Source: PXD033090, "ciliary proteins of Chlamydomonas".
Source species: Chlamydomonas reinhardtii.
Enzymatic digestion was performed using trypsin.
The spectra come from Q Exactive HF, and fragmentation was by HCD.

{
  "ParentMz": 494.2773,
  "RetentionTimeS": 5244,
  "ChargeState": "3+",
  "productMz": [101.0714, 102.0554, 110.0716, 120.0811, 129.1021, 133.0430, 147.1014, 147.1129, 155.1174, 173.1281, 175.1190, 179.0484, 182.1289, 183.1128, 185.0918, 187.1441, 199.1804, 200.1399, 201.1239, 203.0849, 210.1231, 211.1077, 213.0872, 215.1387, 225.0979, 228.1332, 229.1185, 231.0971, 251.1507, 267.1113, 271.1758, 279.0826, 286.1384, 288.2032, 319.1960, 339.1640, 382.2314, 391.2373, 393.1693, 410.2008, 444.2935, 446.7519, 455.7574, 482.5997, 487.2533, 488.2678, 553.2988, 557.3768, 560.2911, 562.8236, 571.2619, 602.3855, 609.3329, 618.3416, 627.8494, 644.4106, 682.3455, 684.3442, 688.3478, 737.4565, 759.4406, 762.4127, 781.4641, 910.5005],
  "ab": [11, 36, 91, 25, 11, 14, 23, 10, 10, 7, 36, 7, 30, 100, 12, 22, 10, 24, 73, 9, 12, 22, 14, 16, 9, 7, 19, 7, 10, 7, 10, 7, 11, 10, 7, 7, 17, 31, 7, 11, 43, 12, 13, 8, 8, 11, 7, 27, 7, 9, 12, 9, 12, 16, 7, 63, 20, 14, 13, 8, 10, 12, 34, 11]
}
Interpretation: QVETLEHSLGVLR (confidence 99%)
Modified residues: none
Monoisotopic mass: 1479.8045 Da
Error: +3.7 ppm
Share of listed intensity explained: 72%
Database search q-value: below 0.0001
Source protein: Lebercilin domain-containing protein (CHLRE_14g612750v5, A0A2K3CXC7)
Position in protein: 201-213
Protein's organism: Chlamydomonas reinhardtii
Order not fixed by the main ion series: Q1-V2, T4-L5, G10-V11
Peak identities: 101.0714 -> a(1) | 102.0554 -> imm. E | 110.0716 -> imm. H | 173.1281 -> int SL-CO | 175.1190 -> y(1) | 183.1128 -> int SL-H2O | 187.1441 -> int TL-CO | 200.1399 -> a(2) | 201.1239 -> int SL | 210.1231 -> b(2)-H2O | 211.1077 -> b(2)-NH3 | 213.0872 -> int ET-H2O | 215.1387 -> int TL | 225.0979 -> int HS | 228.1332 -> b(2) | 229.1185 -> int VE | 231.0971 -> int ET | 271.1758 -> y(2)-NH3 | 288.2032 -> y(2) | 339.1640 -> b(3)-H2O | 382.2314 -> y(7)-H2O 2+ | 391.2373 -> y(7) 2+ | 410.2008 -> b(7)-H2O 2+ | 444.2935 -> y(4) | 446.7519 -> y(8)-H2O 2+ | 455.7574 -> y(8) 2+ | 488.2678 -> precursor-H2O 3+ | 553.2988 -> b(5)-H2O | 557.3768 -> y(5) | 562.8236 -> y(10) 2+ | 618.3416 -> y(11)-H2O 2+ | 644.4106 -> y(6) | 682.3455 -> b(6)-H2O | 781.4641 -> y(7) | 910.5005 -> y(8)